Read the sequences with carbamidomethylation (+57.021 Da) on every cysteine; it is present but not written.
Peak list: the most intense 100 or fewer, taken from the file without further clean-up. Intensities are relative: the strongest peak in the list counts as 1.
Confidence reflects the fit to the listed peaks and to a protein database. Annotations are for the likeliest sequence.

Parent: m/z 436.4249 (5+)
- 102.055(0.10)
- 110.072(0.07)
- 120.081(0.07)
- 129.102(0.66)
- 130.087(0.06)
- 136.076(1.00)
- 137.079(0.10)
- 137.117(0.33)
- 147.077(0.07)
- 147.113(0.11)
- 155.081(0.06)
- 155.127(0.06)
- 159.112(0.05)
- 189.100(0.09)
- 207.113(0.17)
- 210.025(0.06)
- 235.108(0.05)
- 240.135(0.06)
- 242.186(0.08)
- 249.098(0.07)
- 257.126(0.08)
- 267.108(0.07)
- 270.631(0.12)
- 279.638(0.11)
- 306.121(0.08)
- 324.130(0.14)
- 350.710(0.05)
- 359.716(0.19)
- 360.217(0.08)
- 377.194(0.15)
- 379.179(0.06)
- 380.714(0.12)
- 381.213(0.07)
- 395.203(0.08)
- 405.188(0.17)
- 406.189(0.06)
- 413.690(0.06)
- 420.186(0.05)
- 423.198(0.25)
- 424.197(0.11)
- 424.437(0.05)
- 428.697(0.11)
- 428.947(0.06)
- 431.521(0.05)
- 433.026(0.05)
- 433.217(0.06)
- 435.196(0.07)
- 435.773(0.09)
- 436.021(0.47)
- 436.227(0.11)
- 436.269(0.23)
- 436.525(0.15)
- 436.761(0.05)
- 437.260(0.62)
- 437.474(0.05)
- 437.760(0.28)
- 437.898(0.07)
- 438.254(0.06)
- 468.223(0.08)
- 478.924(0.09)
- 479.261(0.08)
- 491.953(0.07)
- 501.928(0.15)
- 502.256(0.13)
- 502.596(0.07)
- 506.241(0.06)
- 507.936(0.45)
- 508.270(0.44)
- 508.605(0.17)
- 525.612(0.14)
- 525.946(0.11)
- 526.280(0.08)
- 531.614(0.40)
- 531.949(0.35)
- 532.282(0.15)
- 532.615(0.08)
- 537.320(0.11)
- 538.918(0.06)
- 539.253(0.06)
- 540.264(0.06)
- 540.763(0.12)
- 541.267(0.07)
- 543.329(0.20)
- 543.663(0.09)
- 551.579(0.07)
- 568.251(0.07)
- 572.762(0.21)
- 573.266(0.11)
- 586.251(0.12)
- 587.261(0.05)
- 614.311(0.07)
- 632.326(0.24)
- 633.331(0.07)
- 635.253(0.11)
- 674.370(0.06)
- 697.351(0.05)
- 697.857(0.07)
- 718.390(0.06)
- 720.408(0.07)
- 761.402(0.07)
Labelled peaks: y1 (147.113); y5²⁺ (359.716); y10²⁺ (674.370); y11³⁺ (478.924); y12²⁺ (761.402); y12³⁺ (507.936); y13³⁺ (531.614); b2 (267.108); b3 (324.130); b4 (423.198); y1-H2O (129.102); y1-NH3 (130.087); y5-H2O²⁺ (350.710); b2-H2O (249.098); b3-H2O (306.121); b4-H2O (405.188); b5-H2O (568.251); a1 (102.055); a4 (395.203); Imm-H (110.072); Imm-Y (136.076); Imm-Y 13C (137.079); y5²⁺ 13C (360.217); b4-H2O 13C (406.189); y11³⁺ 13C (479.261); y12³⁺ 13C (508.270); y12³⁺ 13C2 (508.605); y13³⁺ 13C (531.949); y13³⁺ 13C2 (532.282); y13³⁺ 13C3 (532.615)
ID: EHGVYASSKEEKDWKKEK - 99%
PTMs: none
Theoretical neutral mass: 2177.0753 Da
Precursor mass error: +5.9 ppm
Bond coverage: 9 of 17
From protein: Pre-mRNA-splicing factor ATP-dependent RNA helicase PRP16 (DHX38, Q92620)
Residues: 141-158
Measured neutral mass: 2177.088 Da
Residues whose order the peaks leave open: E1-H2, K9-D13, W14-E17

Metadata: Species sampled: Homo sapiens. Sample conditions: material: prostate tissue, FFPE radical prostatectomy; extract: whole cell protein extract, FASP digest; method: super-SILAC spike-in, SAX fractionation, Q Exactive. Protease: trypsin. Precursor fragmentation: HCD.